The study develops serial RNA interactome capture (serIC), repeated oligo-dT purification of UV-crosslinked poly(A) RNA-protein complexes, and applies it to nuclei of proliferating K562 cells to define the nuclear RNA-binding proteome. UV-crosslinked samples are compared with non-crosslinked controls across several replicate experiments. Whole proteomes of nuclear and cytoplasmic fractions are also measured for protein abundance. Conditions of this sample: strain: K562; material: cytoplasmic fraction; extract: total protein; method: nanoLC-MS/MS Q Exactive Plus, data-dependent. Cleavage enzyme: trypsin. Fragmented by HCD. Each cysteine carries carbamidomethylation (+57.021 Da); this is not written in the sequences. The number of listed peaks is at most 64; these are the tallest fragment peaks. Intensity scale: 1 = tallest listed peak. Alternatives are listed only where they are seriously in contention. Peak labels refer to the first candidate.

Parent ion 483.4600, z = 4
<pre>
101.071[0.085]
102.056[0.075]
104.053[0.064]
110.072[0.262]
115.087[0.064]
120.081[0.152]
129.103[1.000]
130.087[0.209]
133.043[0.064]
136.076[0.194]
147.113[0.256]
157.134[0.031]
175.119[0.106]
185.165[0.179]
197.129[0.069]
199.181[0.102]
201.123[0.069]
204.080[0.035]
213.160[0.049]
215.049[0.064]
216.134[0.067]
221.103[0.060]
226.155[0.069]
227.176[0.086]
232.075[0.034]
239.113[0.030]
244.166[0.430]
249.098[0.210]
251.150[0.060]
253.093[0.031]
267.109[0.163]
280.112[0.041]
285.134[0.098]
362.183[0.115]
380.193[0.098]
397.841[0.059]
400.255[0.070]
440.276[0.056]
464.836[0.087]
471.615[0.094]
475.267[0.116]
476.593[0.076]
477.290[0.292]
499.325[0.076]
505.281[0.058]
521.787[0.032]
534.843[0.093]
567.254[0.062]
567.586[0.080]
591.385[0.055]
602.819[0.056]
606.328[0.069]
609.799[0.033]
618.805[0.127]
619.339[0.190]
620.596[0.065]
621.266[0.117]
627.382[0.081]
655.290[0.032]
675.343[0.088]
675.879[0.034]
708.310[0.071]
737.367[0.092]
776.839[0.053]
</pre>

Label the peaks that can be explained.
147.113: y1
505.281: y4
606.328: y5
737.367: y6
708.310: y11²⁺
776.839: y12²⁺
567.254: y13³⁺
620.596: y14³⁺
232.075: b2
129.103: y1-H2O
130.087: y1-NH3
204.080: a2
102.056: immonium E
104.053: immonium M
110.072: immonium H
120.081: immonium F
133.043: immonium C(cam)
567.586: y13³⁺ isotope

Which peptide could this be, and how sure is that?
1) ACFHCETCKMTLNMK (confidence 99%)

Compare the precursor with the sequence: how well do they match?
The calculated value is m/z 483.4580, and the resulting error is +4.2 ppm.